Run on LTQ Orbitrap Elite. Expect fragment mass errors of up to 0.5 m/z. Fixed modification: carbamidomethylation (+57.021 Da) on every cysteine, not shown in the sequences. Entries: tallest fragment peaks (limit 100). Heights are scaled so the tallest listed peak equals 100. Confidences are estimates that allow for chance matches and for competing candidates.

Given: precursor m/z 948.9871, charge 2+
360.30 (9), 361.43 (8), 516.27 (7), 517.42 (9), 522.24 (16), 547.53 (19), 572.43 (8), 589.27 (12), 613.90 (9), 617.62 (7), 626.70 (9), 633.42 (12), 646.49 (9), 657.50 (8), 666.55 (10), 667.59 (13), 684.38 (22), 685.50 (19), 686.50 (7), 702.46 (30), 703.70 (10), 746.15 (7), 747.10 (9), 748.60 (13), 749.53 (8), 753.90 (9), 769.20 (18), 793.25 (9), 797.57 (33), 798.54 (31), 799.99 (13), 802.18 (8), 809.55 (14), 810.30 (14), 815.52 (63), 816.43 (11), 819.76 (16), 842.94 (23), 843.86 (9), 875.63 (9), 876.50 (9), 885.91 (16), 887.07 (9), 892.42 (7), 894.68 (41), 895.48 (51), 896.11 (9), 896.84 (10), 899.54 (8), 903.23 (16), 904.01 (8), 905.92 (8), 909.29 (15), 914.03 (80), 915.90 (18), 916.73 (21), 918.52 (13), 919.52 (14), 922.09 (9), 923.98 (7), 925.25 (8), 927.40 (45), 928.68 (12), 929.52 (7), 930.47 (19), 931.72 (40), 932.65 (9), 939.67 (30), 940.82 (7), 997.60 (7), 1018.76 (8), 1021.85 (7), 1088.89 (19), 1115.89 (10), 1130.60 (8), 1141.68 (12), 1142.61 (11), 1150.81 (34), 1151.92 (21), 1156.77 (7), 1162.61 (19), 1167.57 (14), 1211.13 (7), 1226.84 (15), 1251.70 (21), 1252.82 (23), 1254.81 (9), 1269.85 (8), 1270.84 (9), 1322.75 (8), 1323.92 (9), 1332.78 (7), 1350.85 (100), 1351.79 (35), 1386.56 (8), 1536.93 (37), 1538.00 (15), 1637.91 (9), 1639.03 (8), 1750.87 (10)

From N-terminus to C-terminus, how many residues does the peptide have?
The peptide has 16 residues.

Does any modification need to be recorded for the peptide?
No, nothing to report.

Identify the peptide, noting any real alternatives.
IVTCGTDRNAYVWTLK
Conf.: very high

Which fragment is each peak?
361.43 y3; 547.53 y4; 646.49 y5; 769.20 b13++; 809.55 y6; 819.76 b14++; 875.63 a8; 939.67 p-H2O++; 1150.81 y9; 1151.92 y9 13C; 1251.70 b11; 1332.78 b12-H2O; 1350.85 b12; 1351.79 b12 13C; 1536.93 b13; 1538.00 b13 13C; 1637.91 b14; 1639.03 b14 13C

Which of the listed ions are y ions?
y3, y4, y5, y6 and y9.

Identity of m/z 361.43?
m/z 361.43 is identified as y3, representing the last 3 residues (TLK), charge 1+.

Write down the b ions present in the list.
b11, b12, b13 and b14.